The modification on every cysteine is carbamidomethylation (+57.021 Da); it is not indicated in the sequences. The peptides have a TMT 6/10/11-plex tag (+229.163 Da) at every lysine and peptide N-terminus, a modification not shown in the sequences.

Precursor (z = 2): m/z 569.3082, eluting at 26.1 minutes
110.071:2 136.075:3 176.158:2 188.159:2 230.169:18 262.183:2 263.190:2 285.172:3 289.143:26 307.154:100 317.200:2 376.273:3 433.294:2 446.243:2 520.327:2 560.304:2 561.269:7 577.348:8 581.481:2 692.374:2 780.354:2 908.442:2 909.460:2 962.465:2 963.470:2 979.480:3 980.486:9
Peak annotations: 376.273: y1, 433.294: y2, 520.327: y3, 577.348: y4, 692.374: y5, 317.200: b1, 446.243: b2, 561.269: b3, 560.304: prec-H2O++, 230.169: intact tag
Putative peptide: SEDGSGK
Match confidence: 90%
Formula: C41[13C]8H82N10[15N]2O18
Explained intensity: 22%
Backbone bonds with an ion: 6 of 6
Order not shown by the fragments: none

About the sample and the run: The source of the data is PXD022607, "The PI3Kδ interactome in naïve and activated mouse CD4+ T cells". Biological source: Mus musculus. The sample: material: CD4+ T cell blasts; extract: streptavidin affinity purification; mixed: p110δ-AviTag vs control pull-down, unstimulated vs TCR-stimulated. For digestion, trypsin was used. Data were collected with HCD fragmentation on Q Exactive Plus.